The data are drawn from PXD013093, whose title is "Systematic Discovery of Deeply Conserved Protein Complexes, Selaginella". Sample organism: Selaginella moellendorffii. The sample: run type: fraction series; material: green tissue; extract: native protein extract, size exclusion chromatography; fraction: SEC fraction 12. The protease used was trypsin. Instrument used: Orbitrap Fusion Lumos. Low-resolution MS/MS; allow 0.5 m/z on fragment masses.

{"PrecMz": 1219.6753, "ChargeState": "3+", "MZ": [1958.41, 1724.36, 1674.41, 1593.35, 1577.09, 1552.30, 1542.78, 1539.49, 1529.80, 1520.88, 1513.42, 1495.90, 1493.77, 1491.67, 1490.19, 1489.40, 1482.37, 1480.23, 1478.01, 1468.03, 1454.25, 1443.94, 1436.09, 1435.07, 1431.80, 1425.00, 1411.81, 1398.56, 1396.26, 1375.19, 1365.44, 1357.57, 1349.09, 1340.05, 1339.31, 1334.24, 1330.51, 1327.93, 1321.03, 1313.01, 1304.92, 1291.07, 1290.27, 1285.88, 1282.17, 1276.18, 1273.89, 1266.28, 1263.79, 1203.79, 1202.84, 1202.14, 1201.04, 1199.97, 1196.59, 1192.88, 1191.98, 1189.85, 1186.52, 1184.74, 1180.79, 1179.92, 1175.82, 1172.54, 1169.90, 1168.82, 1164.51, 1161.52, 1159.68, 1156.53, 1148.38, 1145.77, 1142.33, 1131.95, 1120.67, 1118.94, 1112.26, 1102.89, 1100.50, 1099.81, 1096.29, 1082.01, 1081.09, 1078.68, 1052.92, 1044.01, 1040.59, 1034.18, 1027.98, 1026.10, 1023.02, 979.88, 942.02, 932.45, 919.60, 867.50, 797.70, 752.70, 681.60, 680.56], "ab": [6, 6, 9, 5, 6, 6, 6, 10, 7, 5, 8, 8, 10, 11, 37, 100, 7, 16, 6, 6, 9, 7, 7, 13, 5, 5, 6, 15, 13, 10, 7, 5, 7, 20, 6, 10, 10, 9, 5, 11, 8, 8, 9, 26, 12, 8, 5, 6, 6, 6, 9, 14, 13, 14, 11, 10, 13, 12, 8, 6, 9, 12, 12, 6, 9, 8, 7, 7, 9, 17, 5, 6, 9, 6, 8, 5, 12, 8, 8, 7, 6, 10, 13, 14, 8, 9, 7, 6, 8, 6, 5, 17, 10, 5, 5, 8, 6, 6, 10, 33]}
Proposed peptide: VTR[Deamidated]PVLGITFAPEQSVEQLGVSGVLVLDAPPGGPAGK, probability 0.10; alternatively VTRPVLGITFAPEQ[Deamidated]SVEQLGVSGVLVLDAPPGGPAGK, probability 0.10; alternatively VTRPVLGITFAPEQSVEQLGVSGVLVLDAPPGGPAGK as its M+1 isotope, probability 0.10; alternatively VTRPVLGITFAPEQSVEQ[Deamidated]LGVSGVLVLDAPPGGPAGK, probability 0.10
Ions assigned (first sequence): 680.56 = y8, 681.60 = y8 13C, 979.88 = y11, 1034.18 = b19++, 1078.68 = y12, 1112.26 = b21++, 1191.98 = y13, 1192.88 = y13 13C, 1202.84 = y25++, 1273.89 = y14-NH3, 1290.27 = b25++, 1340.05 = b26++, 1435.07 = y16, 1436.09 = y16 13C, 1454.25 = b28++, 1489.40 = b29++, 1495.90 = y31++